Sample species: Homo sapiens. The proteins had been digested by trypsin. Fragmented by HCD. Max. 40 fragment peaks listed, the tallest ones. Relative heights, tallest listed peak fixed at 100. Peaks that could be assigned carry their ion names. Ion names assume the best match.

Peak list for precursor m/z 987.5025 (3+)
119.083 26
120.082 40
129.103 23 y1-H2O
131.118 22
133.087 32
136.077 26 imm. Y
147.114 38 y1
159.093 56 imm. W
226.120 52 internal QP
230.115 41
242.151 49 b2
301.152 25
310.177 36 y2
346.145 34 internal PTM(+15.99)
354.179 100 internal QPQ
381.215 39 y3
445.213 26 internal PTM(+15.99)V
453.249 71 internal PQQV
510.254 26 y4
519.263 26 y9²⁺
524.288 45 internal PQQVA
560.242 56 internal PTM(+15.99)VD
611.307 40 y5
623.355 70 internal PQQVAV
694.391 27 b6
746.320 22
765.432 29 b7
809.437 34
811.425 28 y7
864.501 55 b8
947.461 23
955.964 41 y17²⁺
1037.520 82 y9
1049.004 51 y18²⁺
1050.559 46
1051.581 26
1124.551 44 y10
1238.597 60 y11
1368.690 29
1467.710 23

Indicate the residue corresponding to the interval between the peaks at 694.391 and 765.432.
Gap: 71.041 | Match: alanine (A) | Residue mass: 71.037

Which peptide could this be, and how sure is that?
IQPQQVAVWPTM(+15.99)VDINSPESLTEAYK (confidence 0.99)

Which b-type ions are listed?
b2, b6, b7 and b8.

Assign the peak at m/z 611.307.
m/z 611.307: y5, the last 5 residues (TEAYK), charge 1+.